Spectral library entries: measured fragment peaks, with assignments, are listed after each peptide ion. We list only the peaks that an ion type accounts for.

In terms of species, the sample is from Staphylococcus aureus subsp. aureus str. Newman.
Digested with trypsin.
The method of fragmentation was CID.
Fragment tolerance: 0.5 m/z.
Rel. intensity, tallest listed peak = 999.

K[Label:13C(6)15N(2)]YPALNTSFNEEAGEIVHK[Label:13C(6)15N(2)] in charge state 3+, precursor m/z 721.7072
300.30: 39 b2
567.44: 46 y10²⁺
637.51: 60 b11²⁺
676.64: 163 y18³⁺
678.55: 54 b6-NH3
684.47: 32 y12²⁺
690.55: 130 y6
691.53: 55 y6 isotope
761.56: 123 y7
762.58: 58 y7 isotope
792.24: 40 y14²⁺
830.63: 31 b15²⁺
848.55: 40 y15²⁺
883.74: 50 b8
890.60: 93 y8
891.70: 34 y8 isotope
932.78: 999 y17²⁺
1005.32: 93 b18²⁺ or y18-H2O²⁺
1014.34: 343 y18²⁺
1030.64: 27 b9
Conf.: near certain, 99%

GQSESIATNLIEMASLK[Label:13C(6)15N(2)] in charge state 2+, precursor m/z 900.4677
355.30: 176 y3
557.38: 101 y5
584.36: 88 b6-H2O
602.33: 137 b6
655.46: 82 b7-H2O
686.40: 361 y6
756.37: 145 b8-H2O
774.47: 77 b8
799.54: 237 y7
808.06: 100 y15²⁺
912.70: 148 y8
1001.45: 142 b10
1026.67: 489 y9
1114.67: 122 b11
1127.69: 690 y10
1180.81: 206 y11-H2O
1198.74: 999 y11
1311.82: 223 y12
1356.83: 75 b13-H2O
1398.89: 212 y13
1427.74: 103 b14-H2O
1445.79: 117 b14
1614.85: 141 y15
Conf.: near certain, 99%

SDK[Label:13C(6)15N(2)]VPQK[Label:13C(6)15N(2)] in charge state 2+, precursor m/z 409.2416
137.08: 271 y1-H2O
155.16: 105 y1
175.16: 87 a2
185.12: 137 b2-H2O
308.22: 737 y5²⁺
321.20: 124 b3-H2O
339.24: 145 b3
362.35: 76 y3-H2O
363.24: 77 y3-NH3
365.85: 183 y6²⁺
380.29: 806 y3
381.37: 113 y3 isotope
400.16: 999 parent-H2O²⁺
420.31: 196 b4-H2O
438.31: 482 b4
479.41: 333 y4
535.45: 89 b5
615.50: 303 y5
663.51: 164 b6
Conf.: near certain, 99%

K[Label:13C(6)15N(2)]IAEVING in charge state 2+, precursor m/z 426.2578
173.06: 77 y2-NH3
190.09: 228 y2
286.16: 88 y3-NH3
303.19: 212 y3 or b3-H2O
321.42: 73 b3
331.71: 234 b6²⁺
388.64: 506 b7²⁺
402.21: 376 y4
417.13: 684 parent-H2O²⁺
450.34: 189 b4
531.07: 394 y5
532.15: 86 y5 isotope
549.44: 709 b5
602.53: 61 y6
662.55: 999 b6
Conf.: near certain, 99%

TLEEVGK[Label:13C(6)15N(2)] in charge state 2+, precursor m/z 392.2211
187.11: 394 a2
212.12: 25 y2
215.07: 223 b2
344.12: 24 b3
383.17: 158 parent-H2O²⁺
440.21: 57 y4
551.35: 22 y5-H2O
569.35: 999 y5
682.45: 32 y6
Conf.: near certain, 99%